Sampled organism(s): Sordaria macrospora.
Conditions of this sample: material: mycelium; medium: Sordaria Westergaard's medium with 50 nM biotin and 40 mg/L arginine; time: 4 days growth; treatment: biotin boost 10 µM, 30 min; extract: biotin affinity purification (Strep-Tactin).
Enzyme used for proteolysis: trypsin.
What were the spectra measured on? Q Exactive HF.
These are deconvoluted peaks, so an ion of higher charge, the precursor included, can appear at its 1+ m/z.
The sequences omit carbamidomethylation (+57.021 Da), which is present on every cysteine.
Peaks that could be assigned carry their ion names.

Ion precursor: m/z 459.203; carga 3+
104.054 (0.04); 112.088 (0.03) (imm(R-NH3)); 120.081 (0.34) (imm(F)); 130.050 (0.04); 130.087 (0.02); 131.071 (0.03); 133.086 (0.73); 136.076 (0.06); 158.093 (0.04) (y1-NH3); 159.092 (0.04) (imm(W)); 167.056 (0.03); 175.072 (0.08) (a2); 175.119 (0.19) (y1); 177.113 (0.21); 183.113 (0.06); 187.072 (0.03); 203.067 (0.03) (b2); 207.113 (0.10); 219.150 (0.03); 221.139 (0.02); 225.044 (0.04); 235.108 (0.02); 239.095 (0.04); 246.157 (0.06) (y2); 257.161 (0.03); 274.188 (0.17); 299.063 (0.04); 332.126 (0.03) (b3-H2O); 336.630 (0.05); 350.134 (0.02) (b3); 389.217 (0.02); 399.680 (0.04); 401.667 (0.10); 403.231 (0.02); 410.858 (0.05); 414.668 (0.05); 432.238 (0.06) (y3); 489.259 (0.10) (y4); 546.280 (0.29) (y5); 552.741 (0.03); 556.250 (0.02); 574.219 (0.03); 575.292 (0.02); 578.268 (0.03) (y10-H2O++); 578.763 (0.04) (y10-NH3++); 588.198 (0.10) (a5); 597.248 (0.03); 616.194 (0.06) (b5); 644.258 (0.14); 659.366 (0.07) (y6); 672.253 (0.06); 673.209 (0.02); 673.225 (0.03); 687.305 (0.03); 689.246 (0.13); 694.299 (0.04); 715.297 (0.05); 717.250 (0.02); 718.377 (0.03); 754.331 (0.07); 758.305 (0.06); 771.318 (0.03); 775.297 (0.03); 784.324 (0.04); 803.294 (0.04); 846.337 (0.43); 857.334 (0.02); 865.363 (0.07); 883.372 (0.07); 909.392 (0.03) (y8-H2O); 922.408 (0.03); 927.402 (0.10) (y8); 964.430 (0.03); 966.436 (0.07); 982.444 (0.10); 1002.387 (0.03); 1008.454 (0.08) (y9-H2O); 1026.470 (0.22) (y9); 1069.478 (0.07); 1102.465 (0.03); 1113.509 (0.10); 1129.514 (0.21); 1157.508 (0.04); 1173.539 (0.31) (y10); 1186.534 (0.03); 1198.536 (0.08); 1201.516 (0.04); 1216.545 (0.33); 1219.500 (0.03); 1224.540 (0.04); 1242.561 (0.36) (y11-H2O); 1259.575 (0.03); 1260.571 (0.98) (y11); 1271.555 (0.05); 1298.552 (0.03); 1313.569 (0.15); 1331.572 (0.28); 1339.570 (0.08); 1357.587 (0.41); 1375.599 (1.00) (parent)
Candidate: DSFVETLGGWAR + a calcium ion in place of two protons (+37.947 Da) (site open)
Assignment confidence: 0.90
Alternatives: -
Source protein: Biotin carboxylase (SMACR_09567, A0A8S8ZG96); Taxon: Sordaria macrospora; Neutral mass: 1374.587 Da